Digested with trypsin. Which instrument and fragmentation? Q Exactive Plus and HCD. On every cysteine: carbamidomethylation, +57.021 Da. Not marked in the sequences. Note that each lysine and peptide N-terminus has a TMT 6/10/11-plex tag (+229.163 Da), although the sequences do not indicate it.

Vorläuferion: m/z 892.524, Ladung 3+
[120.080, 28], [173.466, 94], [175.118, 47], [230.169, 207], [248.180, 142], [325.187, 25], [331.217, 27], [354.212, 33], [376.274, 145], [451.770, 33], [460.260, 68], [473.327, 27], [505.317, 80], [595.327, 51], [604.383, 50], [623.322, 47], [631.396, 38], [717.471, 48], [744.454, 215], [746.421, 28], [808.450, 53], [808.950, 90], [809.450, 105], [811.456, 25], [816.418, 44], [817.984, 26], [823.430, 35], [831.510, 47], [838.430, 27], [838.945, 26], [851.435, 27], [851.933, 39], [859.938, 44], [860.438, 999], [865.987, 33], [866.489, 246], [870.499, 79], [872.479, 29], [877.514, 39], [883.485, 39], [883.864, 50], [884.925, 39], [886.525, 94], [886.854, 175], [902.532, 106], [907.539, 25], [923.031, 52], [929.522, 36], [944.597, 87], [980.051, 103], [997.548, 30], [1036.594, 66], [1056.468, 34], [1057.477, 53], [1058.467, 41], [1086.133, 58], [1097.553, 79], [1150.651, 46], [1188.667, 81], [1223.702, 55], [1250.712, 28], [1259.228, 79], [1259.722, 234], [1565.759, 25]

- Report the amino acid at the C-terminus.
  Residue: lysine (K).

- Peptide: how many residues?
  Its length is 15 residues.

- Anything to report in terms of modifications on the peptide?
  No reportable modification.

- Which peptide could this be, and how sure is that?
  1) EKADKLDEDLNLVEK, 98%

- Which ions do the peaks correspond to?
  230.169 (tag ion), 331.217 (a1), 376.274 (y1), 451.770 (b4²⁺), 505.317 (y2), 604.383 (y3), 717.471 (y4), 744.454 (b7²⁺), 831.510 (y5), 866.489 (b9²⁺), 886.525 (precursor-H2O³⁺), 886.854 (precursor-NH3³⁺), 902.532 (b4), 923.031 (b10²⁺), 944.597 (y6), 980.051 (b11²⁺), 1036.594 (b12²⁺), 1086.133 (b13²⁺), 1150.651 (b14²⁺), 1188.667 (y8)

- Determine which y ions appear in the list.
  y1, y2, y3, y4, y5, y6 and y8.

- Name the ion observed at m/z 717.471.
  You are looking at y4 at m/z 717.471, which corresponds to the last 4 residues (LVEK), charge 1+.

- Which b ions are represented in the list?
  b4, b7, b9, b10, b11, b12, b13 and b14.